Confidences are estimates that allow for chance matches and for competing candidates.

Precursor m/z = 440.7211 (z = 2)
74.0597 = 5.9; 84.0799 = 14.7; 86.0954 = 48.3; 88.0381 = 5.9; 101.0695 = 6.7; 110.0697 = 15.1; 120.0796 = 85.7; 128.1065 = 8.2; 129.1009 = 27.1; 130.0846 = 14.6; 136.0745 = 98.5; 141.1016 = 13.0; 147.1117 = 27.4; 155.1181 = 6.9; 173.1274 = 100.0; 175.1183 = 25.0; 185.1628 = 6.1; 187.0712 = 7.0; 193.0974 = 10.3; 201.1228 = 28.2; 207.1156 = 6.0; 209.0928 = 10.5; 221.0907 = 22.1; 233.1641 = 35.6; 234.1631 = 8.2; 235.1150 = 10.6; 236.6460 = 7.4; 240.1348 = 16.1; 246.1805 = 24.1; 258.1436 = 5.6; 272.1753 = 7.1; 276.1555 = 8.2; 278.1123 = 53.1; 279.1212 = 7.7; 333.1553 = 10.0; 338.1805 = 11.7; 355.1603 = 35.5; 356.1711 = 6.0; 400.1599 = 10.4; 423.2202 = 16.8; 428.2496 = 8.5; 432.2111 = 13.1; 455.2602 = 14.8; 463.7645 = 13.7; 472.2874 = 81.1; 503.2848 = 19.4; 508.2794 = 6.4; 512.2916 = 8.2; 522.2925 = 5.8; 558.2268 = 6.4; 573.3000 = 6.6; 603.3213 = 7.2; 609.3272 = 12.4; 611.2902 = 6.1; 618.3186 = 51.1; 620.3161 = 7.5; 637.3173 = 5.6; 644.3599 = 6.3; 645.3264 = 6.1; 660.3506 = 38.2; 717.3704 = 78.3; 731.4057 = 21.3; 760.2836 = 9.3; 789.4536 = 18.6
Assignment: YGGMPSLR
Confidence: near certain, 99%
Monoisotopic mass: 879.4273 Da; Share of listed intensity explained: 38%; Bonds covered: 5 of 7; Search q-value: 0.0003
Fragment annotation: 175.1183: y1; 472.2874: y4; 236.6460: y4++; 603.3213: y5; 660.3506: y6; 717.3704: y7; 221.0907: b2; 278.1123: b3; 455.2602: y4-NH3; 193.0974: a2; 432.2111: parent-NH3++; 86.0954: immonium L/I; 136.0745: immonium Y

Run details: Experimental condition: organism: Saccharomyces cerevisiae. The protease used was trypsin. Fragmentation type: HCD.